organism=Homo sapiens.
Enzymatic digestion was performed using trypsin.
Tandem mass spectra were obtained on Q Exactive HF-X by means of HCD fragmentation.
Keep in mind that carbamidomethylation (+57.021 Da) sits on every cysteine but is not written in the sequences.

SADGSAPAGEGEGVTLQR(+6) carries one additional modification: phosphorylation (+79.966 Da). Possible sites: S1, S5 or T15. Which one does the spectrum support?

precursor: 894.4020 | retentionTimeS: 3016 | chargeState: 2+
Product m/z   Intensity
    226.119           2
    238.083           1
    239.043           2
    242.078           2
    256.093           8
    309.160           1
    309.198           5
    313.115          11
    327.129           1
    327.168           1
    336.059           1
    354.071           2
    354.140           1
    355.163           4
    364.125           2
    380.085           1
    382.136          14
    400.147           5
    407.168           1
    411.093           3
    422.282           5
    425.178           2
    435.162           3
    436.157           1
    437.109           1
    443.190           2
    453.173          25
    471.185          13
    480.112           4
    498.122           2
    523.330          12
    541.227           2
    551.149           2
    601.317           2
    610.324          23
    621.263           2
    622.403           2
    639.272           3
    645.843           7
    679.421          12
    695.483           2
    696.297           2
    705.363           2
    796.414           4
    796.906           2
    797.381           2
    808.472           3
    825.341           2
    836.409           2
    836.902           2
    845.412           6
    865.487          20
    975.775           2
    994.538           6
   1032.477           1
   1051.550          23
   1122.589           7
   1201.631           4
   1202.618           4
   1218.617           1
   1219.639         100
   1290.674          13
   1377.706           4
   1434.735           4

The modification resides on S1; written in full, S(ph)ADGSAPAGEGEGVTLQR(+6). The modification must be on S1, not on S5, to fit b4 at 411.093, y14 at 1377.706 and y15 at 1434.735. On the basis of y12++ at 610.324, y10 at 1051.550 and y12 at 1219.639, the site that fits is S1, not T15.

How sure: 0.99
Peaks accounted for: 309.198 is y2, 422.282 is y3, 523.330 is y4, 622.403 is y5, 679.421 is y6, 808.472 is y7, 865.487 is y8, 994.538 is y9, 1051.550 is y10, 1122.589 is y11, 1219.639 is y12, 610.324 is y12++, 1290.674 is y13, 645.843 is y13++, 1377.706 is y14, 1434.735 is y15, 239.043 is b2, 354.071 is b3, 411.093 is b4, 498.122 is b5, 1201.631 is y12-H2O, 1202.618 is y12-NH3, 601.317 is y12-H2O++, 256.093 is b3-H3PO4, 336.059 is b3-H2O, 313.115 is b4-H3PO4, 400.147 is b5-H3PO4, 480.112 is b5-H2O, 471.185 is b6-H3PO4, 551.149 is b6-H2O, 639.272 is b8-H3PO4, 696.297 is b9-H3PO4, 825.341 is b10-H3PO4, 845.412 is parent-H3PO4++, 226.119 is int(PAG), 327.168 is int(SAPA), 355.163 is int(PAGE), 541.227 is int(PAGEGE)